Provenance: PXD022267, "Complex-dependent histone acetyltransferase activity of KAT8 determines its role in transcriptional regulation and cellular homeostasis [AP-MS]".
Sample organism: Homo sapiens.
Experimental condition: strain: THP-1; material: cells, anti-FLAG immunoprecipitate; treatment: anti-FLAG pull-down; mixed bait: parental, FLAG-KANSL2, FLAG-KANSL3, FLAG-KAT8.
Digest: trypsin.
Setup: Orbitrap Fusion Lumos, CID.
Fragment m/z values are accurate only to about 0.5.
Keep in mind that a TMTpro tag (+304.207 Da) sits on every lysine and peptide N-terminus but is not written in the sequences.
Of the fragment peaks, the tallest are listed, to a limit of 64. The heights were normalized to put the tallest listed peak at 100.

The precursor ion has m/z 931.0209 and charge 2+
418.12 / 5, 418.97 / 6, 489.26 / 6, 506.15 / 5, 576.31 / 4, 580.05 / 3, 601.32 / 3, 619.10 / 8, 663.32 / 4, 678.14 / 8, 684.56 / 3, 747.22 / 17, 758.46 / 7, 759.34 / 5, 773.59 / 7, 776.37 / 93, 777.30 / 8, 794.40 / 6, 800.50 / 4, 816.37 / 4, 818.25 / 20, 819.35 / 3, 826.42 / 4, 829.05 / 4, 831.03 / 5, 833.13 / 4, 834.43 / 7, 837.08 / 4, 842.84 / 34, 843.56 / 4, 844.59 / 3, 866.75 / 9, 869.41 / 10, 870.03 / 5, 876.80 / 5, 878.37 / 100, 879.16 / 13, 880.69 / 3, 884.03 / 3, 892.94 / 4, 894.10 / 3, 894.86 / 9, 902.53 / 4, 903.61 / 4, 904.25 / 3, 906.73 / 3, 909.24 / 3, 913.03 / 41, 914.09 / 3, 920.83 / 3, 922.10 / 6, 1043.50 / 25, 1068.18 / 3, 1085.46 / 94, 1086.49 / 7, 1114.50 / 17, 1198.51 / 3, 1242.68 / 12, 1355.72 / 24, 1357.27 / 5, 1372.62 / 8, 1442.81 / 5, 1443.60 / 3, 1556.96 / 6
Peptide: LASSLPGLAQISNQAS
Confidence: 99%
Mass error: -0.3 ppm
Explained intensity: 52%
Bond coverage: 10 of 15
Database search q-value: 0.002
Protein: KAT8 regulatory NSL complex subunit 3 (KANSL3, Q9P2N6)
Position in protein: 838-853
Organism: Homo sapiens
Observed mass: 1860.027 Da
Specificity: one end was not made by the enzyme
Order not fixed by the main ion series: P6-L8, N13-S16
Peak annotations:
y4 418.97
y5 506.15
y6 619.10
y7 747.22
y8 818.25
y11 1085.46
y12 1198.51
y14 1372.62
b1 418.12
b2 489.26
b3 576.31
b4 663.32
b5 776.37
b8 1043.50
b9 1114.50
b10 1242.68
b11 1355.72
b12 1442.81
b5-H2O 758.46
a7 902.53
b5 isotope 777.30
y8 isotope 819.35
y11 isotope 1086.49